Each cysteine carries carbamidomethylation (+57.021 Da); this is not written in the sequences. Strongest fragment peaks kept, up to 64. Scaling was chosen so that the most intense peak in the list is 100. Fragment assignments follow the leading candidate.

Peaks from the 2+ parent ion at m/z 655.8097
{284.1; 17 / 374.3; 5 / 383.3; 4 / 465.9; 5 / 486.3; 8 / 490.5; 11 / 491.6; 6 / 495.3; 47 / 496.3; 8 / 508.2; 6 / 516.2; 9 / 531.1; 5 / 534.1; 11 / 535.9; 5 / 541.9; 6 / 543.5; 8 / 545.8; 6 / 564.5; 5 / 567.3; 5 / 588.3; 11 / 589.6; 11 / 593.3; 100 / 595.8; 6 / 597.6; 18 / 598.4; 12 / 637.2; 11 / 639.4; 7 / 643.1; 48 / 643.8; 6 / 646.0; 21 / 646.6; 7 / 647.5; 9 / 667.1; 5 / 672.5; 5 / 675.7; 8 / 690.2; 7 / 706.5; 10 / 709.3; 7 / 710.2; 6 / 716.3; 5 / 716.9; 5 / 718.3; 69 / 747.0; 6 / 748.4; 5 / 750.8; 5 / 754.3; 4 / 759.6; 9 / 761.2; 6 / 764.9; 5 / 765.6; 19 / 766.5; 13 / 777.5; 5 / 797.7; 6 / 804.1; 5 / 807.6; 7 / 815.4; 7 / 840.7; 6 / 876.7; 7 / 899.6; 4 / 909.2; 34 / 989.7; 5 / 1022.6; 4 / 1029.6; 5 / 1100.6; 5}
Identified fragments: 593.3 y5 | 706.5 y6 | 777.5 y7 | 989.7 y9 | 534.1 b5 | 718.3 b7 | 815.4 b8 | 486.3 y9-H2O²⁺ | 516.2 b5-H2O | 588.3 b6-NH3 | 495.3 y5-H3PO4 or y9²⁺
Best match: [-17.0265]-QPIPDALPS[+79.9663]PGR (fairly high, 90%)
Theoretical neutral mass: 1309.6068 Da; Error: -1.5 ppm; Share of listed intensity explained: 38%; Backbone bonds with an ion: 5 of 11; Measured neutral mass: 1309.605 Da

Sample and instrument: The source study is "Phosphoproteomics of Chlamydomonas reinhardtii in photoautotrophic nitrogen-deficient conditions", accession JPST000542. The study asks which phosphorylation events depend on the kinase TAR1 in Chlamydomonas reinhardtii under photoautotrophic nitrogen-deficient conditions with air containing 5% CO2. Wild type, the tar1-1 mutant and a third line (C1, probably a complemented line) were sampled at 0, 0.5 and 6 h, with four replicates each, for phosphoproteomics. Conditions of this sample: organism: Chlamydomonas reinhardtii; material: cells; genotype: wild type; medium: photoautotrophic, nitrogen-deficient, air with 5% CO2. Enzyme: trypsin. MS instrument: LTQ Orbitrap. Low-resolution MS/MS; allow 0.5 m/z on fragment masses.